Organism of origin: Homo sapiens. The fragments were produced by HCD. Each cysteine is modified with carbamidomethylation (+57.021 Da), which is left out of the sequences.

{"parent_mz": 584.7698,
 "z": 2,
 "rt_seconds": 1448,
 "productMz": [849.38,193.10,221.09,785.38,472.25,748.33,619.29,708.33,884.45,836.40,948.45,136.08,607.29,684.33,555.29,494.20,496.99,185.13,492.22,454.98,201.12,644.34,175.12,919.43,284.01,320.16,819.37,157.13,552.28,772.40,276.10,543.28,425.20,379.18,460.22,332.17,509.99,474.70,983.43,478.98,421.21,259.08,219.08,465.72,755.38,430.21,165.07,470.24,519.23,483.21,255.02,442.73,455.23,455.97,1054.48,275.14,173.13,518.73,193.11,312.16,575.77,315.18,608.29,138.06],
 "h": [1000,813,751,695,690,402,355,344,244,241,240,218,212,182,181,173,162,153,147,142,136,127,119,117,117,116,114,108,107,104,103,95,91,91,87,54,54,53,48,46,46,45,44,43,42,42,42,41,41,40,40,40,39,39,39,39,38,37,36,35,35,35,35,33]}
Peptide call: GYVTEM[+15.9949]PAER - confident
PTMs: oxidation on M6
Molecular formula: C49H77N13O18S
Calculated mass: 1167.5230 Da
Explained intensity: 63%
Cleavages seen: 6 of 9
Fragment assignments:
immonium Y: 136.08
internal-VT-CO: 173.13
y(1): 175.12
a(2): 193.10
internal-VT: 201.12
b(2): 221.09
b(3): 320.16
b(4): 421.21
y(7)++: 425.20
y(4)-NH3: 455.23
y(8)-H2O++: 465.72
y(4): 472.25
y(5)-CH4SO: 555.29
prec-H2O++: 575.77
y(5): 619.29
y(6)-CH4SO: 684.33
y(6): 748.33
y(7)-CH4SO: 785.38
y(7): 849.38
y(8)-CH4SO: 884.45
y(8): 948.45